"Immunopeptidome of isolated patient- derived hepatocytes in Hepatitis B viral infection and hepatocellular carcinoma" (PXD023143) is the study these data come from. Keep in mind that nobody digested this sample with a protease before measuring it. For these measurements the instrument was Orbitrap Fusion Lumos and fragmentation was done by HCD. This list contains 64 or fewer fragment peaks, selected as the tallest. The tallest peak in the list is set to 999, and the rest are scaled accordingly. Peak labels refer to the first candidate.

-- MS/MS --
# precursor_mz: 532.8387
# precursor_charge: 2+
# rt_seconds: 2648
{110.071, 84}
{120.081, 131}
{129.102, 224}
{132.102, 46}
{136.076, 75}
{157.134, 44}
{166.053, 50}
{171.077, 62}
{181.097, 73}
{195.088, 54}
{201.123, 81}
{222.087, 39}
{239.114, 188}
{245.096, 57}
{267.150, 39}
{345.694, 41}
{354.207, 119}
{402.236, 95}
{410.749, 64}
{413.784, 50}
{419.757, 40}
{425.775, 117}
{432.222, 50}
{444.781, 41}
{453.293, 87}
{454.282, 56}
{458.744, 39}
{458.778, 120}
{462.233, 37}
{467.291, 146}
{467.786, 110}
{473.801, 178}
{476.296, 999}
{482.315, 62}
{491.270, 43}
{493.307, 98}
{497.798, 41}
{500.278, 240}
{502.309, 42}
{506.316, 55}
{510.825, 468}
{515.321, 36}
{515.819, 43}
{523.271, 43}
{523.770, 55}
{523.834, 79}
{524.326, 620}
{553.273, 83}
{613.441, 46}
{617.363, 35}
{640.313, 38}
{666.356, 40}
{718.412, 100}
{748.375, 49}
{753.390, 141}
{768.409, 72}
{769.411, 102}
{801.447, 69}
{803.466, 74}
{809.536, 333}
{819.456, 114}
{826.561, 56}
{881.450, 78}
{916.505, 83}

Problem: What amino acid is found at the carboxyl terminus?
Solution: L/I, leucine or isoleucine.

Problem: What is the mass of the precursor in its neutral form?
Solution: It comes to 1063.663 Da, via (m/z − 1.00728) × 2.

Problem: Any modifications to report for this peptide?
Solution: Nope.

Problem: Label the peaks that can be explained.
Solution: 132.102 y(1) | 613.441 y(5) | 826.561 y(7) | 413.784 y(7)^2 | 482.315 y(8)^2 | 239.114 b(2) | 354.207 b(6)^2 | 410.749 b(7)^2 | 467.291 b(8)^2 | 809.536 y(7)-NH3 | 473.801 y(8)-NH3^2 | 267.150 b(5)-H2O^2 | 345.694 b(6)-NH3^2 | 803.466 b(7)-NH3 | 402.236 b(7)-NH3^2 | 458.778 b(8)-NH3^2 | 523.834 parent-H2O^2 | 524.326 parent-NH3^2 | 110.071 imm H

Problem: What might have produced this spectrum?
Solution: THGRVRLLL
How sure: 0.99
Probable second peptide in the scan: M[+15.9949]PTTERVTL, charge 2, m/z 532.28; its peaks: 245.096 b(2) | 617.363 y(5) | 718.412 y(6) | 819.456 y(7) | 916.505 y(8)